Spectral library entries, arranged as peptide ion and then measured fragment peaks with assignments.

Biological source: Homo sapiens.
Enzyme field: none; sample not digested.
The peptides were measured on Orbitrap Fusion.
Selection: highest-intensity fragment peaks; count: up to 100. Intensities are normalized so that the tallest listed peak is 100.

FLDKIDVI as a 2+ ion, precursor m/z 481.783
81.070:5
84.081:12 imm K-17
86.096:19 imm L/I
120.081:26 imm F
123.117:15
129.102:5
132.102:11 y1
140.143:100
173.483:2
187.108:1
209.092:1
226.119:3
229.119:1
231.171:2 y2
233.165:13 a2
244.130:3 b4-17^2
261.160:7 b2
339.203:2
342.265:47
357.213:3 internal-LDK
456.283:1 internal-KIDV
464.375:5
470.299:1 internal-LDKI
472.241:5 internal-DKID
543.315:3
571.310:5
585.325:1
587.379:1 y5
617.365:2 b5
684.393:4 y6-18
702.404:25 y6
732.393:15 b6
803.466:6 a7
815.488:5 y7
831.461:36 b7
962.557:50 parent
Confidence in the match: confident, 99%